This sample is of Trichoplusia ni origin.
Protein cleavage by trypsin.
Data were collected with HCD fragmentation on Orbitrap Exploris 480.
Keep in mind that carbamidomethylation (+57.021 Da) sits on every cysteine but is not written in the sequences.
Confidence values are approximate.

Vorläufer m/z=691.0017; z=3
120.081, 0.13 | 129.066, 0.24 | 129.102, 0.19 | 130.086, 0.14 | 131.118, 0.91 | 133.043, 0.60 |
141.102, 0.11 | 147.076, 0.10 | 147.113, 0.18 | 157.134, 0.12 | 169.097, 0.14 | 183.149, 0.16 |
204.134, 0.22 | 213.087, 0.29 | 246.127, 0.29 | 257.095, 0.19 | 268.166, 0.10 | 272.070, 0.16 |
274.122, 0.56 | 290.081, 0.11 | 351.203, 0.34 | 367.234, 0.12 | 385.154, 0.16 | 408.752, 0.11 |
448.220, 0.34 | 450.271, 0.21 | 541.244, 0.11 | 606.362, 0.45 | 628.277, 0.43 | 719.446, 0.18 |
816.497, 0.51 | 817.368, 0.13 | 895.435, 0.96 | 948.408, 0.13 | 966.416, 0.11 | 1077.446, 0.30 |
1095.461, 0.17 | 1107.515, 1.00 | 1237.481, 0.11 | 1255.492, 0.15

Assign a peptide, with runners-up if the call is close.
ECIFREMECPLGVVFGK
Confidence: 99%

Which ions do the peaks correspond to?
147.113 (y1), 204.134 (y2), 351.203 (y3), 450.271 (y4), 606.362 (y6), 719.446 (y7), 816.497 (y8), 408.752 (y8++), 290.081 (b2), 966.416 (b7), 1095.461 (b8), 1255.492 (b9), 129.102 (y1-H2O), 130.086 (y1-NH3), 272.070 (b2-H2O), 385.154 (b3-H2O), 817.368 (b6-H2O), 948.408 (b7-H2O), 1077.446 (b8-H2O), 1237.481 (b9-H2O), 268.166 (int(PLG)), 367.234 (int(PLGV)), 120.081 (imm F), 133.043 (imm C(cam))

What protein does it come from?
RING-type E3 ubiquitin transferase (LOC113492044, A0A7E5VA21), residues 101 to 117.

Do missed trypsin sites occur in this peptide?
Missed sites: 1, after R5.

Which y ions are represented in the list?
y1, y2, y3, y4, y6, y7 and y8.